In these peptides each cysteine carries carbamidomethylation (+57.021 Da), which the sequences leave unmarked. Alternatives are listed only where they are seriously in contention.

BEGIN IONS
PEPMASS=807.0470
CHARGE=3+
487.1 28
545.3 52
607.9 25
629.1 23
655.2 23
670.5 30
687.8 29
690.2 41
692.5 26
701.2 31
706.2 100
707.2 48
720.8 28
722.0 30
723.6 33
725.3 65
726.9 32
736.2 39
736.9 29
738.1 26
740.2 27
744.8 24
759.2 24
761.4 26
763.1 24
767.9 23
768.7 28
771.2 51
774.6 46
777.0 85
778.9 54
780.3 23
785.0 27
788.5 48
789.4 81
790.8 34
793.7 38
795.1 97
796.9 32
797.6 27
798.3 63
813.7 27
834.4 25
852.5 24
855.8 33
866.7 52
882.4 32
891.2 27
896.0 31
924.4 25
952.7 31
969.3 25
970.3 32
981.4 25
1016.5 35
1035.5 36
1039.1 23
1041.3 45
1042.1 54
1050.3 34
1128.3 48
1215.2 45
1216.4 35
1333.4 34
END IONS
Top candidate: (ac)-ADEEAAAQAAASLQDTGAPTVFDK (very likely, 90%)
Chemical formula: C102H159N27O41 | Bonds covered: 8 of 23 | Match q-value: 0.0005 | Source protein: HIT domain-containing protein (KP509_17G033200, A0A8T2STC2) | Protein positions: 2-25 | Protein's organism: Ceratopteris richardii
Explained peaks: b4+ (487.1) | b6+ (629.1) | y13++ (690.2) | y6+ (706.2) | y6+ M+1 (707.2) | y14++ (725.3) | y7-H2O+ (759.2) | b16++ (793.7) | y18++ (896.0) | b10+ (970.3) | b11+ (1041.3) | y10+ (1050.3) | b12+ (1128.3)

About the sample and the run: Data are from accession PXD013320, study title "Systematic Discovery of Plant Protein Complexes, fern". Derived from Ceratopteris richardii. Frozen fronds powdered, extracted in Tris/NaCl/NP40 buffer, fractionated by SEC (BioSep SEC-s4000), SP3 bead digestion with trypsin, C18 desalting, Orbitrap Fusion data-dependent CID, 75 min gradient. Protein digestion was performed with trypsin. Tandem mass spectra were obtained on Orbitrap Fusion. Expect fragment mass errors of up to 0.5 m/z.